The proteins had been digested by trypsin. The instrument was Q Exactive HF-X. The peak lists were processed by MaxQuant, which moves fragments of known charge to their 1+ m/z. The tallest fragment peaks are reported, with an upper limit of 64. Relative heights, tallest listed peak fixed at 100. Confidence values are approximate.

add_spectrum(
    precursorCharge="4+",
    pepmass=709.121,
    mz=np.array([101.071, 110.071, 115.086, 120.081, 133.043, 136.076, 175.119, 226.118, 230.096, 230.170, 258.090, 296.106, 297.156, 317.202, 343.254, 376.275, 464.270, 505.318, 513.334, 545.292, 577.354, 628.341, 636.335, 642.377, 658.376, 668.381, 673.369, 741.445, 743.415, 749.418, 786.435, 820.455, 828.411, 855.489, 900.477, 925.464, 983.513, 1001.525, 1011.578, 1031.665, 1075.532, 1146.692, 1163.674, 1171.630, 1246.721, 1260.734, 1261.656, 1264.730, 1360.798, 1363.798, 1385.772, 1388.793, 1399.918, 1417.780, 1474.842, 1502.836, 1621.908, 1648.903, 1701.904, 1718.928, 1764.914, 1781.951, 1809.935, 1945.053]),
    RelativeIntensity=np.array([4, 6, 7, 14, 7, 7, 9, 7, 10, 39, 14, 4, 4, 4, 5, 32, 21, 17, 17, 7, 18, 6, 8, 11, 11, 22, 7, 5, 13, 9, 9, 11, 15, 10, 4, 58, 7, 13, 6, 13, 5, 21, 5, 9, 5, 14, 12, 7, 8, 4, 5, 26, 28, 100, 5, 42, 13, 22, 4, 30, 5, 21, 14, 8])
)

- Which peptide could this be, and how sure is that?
  [+229.1629]-SFIPK[+229.1629]DNQNFC[+57.0215]VPC[+57.0215]YEK[+229.1629]
Confidence in the match: confident

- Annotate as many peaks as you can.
  925.464 -> y5; 1502.836 -> b9; 230.170 -> cleaved tag; 376.275 -> y1; 1388.793 -> b8; 668.381 -> y3; 464.270 -> b2; 1146.692 -> b6; 577.354 -> b3; 505.318 -> y2; 828.411 -> y4; 1809.935 -> b11; 120.081 -> immonium F; 1260.734 -> b7; 743.415 -> b9-NH3++; 1031.665 -> b5; 1360.798 -> a8; 133.043 -> immonium C(cam); 136.076 -> immonium Y; 1474.842 -> a9; 101.071 -> immonium Q; 317.202 -> b1

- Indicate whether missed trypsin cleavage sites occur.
  Cleavage did not occur after K5; the total is 1.

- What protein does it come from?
  Four and a half LIM domains protein 2 (FHL2, Q14192), residues 140 to 156.